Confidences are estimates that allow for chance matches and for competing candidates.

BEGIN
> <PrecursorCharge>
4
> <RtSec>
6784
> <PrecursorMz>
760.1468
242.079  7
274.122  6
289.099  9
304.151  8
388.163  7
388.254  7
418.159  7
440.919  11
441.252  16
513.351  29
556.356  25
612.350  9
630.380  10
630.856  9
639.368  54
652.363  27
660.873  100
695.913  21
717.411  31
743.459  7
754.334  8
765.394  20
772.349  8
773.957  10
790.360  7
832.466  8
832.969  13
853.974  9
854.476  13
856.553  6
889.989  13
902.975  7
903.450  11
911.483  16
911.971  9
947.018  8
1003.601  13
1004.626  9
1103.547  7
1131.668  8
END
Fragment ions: 556.356 [y4] | 612.350 [y10++] | 660.873 [y11++] | 440.919 [y11+++] | 717.411 [y12++] | 773.957 [y13++] | 853.974 [y14++] | 911.483 [y15++] | 418.159 [b5] | 790.360 [b9] | 903.450 [b10] | 652.363 [y11-NH3++] | 902.975 [y15-NH3++] | 242.079 [b3-H2O] | 772.349 [b9-H2O] | 274.122 [internal C[+57.0215]I] | 441.252 [y11+++ 13C] | 854.476 [y14++ 13C]
Call: DGSASGTTLLEALDC[+57.0215]ILPPTRPTDK[+43.0058]PLR, less likely

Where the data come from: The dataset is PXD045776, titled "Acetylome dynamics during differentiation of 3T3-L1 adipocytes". This sample is of Mus musculus origin. Cleaved with trypsin. The mass spectrometer was Q Exactive HF.